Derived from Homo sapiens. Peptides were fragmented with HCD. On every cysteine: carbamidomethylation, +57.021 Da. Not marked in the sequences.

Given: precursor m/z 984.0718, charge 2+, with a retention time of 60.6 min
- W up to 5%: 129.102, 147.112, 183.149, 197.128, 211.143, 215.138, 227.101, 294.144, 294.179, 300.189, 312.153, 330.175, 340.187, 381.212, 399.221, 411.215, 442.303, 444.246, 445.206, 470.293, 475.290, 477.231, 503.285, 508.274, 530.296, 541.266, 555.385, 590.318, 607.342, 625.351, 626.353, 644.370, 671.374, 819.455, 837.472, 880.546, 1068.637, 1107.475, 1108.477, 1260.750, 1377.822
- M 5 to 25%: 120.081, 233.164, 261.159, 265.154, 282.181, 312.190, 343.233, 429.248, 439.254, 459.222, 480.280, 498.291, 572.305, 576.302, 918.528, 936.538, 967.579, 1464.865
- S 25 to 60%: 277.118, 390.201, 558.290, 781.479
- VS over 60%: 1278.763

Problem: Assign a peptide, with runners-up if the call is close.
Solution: LFEISVPLTSVPELVPVK
Match confidence: 99%

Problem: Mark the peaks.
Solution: 1278.763 [y12]; 390.201 [b3]; 781.479 [y7]; 277.118 [int(FE)]; 343.233 [y3]; 282.181 [int(ISV-H2O)]; 261.159 [b2]; 233.164 [a2]; 120.081 [Imm-F]; 1464.865 [y14]; 918.528 [y17-H2O++]; 439.254 [int(VPEL)]; 498.291 [int(PLTSV)]; 312.190 [int(PLT)]; 572.305 [b5-H2O]; 967.579 [y9]; 503.285 [b4]; 1068.637 [y10]; 340.187 [int(PEL)]; 477.231 [int(FEIS)]; 671.374 [b6-H2O]; 1377.822 [y13]; 197.128 [int(VP)]; 475.290 [y9-H2O++]; 442.303 [y4]; 147.112 [y1]; 555.385 [y5]; 399.221 [int(PLTS)]; 129.102 [y1-H2O]; 300.189 [int(ISV)]; 227.101 [int(PE)]; 183.149 [int(PL-CO)]; 215.138 [int(LT)]; 211.143 [int(PL)]; 590.318 [b5]; 1260.750 [y12-H2O]; 880.546 [y8]; 294.179 [int(PLT-H2O)]

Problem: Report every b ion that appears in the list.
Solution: b2, b3, b4 and b5.

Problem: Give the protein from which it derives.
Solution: Vascular endothelial growth factor D (VEGFD, O43915), residues 165 to 182.

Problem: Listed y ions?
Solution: y1, y3, y4, y5, y7, y8, y9, y10, y12, y13 and y14.